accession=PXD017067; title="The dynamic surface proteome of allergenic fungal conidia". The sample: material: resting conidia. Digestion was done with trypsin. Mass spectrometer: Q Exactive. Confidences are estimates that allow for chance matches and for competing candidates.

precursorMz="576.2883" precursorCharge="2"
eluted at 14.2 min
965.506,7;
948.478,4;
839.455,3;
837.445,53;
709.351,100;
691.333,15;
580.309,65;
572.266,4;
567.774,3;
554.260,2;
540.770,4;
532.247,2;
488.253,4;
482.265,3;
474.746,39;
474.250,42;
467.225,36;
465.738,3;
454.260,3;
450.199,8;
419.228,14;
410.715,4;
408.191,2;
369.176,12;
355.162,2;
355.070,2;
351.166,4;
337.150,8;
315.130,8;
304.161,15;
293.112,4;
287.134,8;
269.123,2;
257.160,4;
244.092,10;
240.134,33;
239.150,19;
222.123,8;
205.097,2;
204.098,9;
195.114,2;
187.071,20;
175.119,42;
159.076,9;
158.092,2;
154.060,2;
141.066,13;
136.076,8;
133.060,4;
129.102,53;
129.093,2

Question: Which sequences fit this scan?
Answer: ADQKELYER
Confidence: secure, 99%

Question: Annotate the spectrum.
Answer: 136.076 (immonium Y); 158.092 (y1-NH3); 159.076 (a2); 175.119 (y1); 187.071 (b2); 244.092 (int. DQ); 257.160 (int. QK); 287.134 (a3); 293.112 (int. YE); 304.161 (y2); 315.130 (b3); 410.715 (y6-NH3^2); 419.228 (y6^2); 450.199 (y3-NH3); 467.225 (y3); 474.250 (y7-H2O^2); 474.746 (y7-NH3^2); 540.770 (y8^2); 554.260 (b5-H2O); 567.774 (prec-NH3^2); 572.266 (b5); 580.309 (y4); 709.351 (y5); 837.445 (y6); 948.478 (y7-NH3); 965.506 (y7)

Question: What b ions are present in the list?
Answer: b2, b3 and b5.

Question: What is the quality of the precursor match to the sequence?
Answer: Expected m/z 576.2882; deviation +0.2 ppm.

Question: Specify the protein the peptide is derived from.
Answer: Probable mannosyl-oligosaccharide alpha-1,2-mannosidase 1B (mns1B, Q4WRZ5, Aspergillus fumigatus), residues 378 to 386.